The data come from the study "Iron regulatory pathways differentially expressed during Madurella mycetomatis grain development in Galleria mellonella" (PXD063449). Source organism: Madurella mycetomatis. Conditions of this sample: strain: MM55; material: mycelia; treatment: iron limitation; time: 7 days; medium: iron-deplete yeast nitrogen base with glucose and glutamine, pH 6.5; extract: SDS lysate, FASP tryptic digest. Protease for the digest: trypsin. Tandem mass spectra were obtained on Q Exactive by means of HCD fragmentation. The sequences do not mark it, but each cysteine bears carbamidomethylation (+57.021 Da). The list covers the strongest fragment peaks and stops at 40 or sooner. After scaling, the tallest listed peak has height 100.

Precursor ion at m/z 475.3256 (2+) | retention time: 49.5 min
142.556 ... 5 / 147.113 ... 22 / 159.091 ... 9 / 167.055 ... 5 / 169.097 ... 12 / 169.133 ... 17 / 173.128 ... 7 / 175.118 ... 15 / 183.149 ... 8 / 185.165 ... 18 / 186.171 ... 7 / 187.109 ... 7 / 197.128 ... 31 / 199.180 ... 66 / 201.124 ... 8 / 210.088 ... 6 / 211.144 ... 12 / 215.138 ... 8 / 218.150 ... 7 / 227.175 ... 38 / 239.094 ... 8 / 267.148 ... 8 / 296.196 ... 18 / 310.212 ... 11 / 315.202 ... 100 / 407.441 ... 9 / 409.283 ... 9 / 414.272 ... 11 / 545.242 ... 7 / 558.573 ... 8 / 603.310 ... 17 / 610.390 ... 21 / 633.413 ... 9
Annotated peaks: 147.113 [y1+], 169.097 [int PA], 169.133 [int PV-CO], 183.149 [int LP-CO], 197.128 [int PV], 199.180 [a2+], 201.124 [y2-NH3+], 211.144 [int LP], 218.150 [y2+], 227.175 [b2+], 296.196 [int PVV], 310.212 [int LPV], 315.202 [y3+], 409.283 [int LPVV], 414.272 [y4+], 610.390 [y6+]
Candidates:
* ILLPVVPAK - 99%
Calculated mass: 948.6372 Da | Explained intensity: 72% | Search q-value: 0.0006 | Source protein: Oxidoreductase AflY (MMYC01_207502, A0A175VVG1) | Residues: 310-318 | Protein's organism: Madurella mycetomatis